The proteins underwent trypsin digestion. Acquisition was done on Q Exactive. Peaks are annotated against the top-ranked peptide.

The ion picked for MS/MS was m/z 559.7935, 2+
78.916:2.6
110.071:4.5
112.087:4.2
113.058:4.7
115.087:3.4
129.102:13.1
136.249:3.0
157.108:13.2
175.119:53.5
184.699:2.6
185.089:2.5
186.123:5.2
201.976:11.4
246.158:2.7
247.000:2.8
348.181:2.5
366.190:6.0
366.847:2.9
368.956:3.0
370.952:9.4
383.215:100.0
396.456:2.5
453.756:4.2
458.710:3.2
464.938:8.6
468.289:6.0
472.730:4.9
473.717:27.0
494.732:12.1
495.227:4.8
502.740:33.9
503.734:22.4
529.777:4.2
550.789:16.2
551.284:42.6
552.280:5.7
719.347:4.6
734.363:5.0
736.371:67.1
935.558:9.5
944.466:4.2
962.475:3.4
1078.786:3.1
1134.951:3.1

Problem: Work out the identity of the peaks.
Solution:
y1 +R: 175.119
y2 +A: 246.158
y3 +H: 383.215
y6 +HVD: 734.363
y8 +VE: 962.475
b6: 736.371
b8 +HA: 944.466
b8(2+): 472.730
y1-18: 157.108
y3-17: 366.190
b6-17: 719.347
parent-18(2+): 550.789
parent-17(2+): 551.284
imm H: 110.071
imm R-17: 112.087

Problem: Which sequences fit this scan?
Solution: RVEHVDHAR, 0.99

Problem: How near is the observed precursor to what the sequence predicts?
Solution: Using the theoretical m/z of 559.7943, one obtains an error of -1.5 ppm.

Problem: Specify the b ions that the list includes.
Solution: b6 and b8.

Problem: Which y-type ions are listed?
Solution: y1, y2, y3, y6 and y8.

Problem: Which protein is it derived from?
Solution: monodehydroascorbate reductase (NADH) (GSMUA_269200.1, A0A8D6ZY12, Musa acuminata), residues 360 to 368; number of other genes with the same peptide: 6.